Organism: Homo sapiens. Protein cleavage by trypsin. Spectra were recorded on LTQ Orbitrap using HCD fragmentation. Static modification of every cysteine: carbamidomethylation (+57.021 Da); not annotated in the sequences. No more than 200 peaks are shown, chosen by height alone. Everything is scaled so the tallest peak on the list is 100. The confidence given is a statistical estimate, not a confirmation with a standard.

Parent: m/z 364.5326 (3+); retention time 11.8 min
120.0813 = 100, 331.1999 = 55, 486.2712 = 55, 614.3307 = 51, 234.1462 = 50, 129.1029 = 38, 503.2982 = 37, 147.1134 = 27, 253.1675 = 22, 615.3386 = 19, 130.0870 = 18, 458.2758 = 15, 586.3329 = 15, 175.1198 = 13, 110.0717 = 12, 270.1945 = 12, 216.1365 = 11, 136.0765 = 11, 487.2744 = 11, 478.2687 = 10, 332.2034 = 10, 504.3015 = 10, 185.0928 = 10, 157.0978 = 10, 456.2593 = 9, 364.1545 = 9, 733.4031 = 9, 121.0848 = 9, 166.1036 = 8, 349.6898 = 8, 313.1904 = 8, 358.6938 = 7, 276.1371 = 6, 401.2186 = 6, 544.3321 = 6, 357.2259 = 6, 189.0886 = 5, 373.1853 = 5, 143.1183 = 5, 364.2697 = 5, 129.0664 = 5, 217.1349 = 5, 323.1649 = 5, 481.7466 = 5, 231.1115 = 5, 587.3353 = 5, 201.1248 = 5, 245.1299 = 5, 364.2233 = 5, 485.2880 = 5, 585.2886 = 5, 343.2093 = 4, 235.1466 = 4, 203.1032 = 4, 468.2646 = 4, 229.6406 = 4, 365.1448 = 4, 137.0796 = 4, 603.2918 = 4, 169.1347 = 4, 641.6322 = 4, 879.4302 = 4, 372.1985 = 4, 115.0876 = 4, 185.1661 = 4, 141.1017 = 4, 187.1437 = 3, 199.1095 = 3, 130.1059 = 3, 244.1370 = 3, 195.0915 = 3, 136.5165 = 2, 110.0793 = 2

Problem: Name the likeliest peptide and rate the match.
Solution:
  LRSEQFPSK 0.99

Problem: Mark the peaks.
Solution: y1 (147.1134); y2 (234.1462); y3 (331.1999); y3++ (166.1036); y4 (478.2687); b2 (270.1945); b3 (357.2259); b4 (486.2712); b5 (614.3307); y1-H2O (129.1029); y1-NH3 (130.0870); y2-H2O (216.1365); y3-H2O (313.1904); y3-H2O++ (157.0978); b2-NH3 (253.1675); b4-H2O (468.2646); b6-H2O++ (372.1985); a4 (458.2758); a5 (586.3329); int PS (185.0928); int FP-CO (217.1349); int FP (245.1299); int QF (276.1371); int RSE (373.1853); Imm-F (120.0813); Imm-F isotope (121.0848); y1-H2O isotope (130.1059); y3 isotope (332.2034); b4 isotope (487.2744); a5 isotope (587.3353); b5 isotope (615.3386)

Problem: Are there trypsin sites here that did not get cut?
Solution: Yes: after R2 (1 in all).

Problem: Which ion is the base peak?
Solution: m/z 120.0813: Imm-F, the immonium ion of phenylalanine.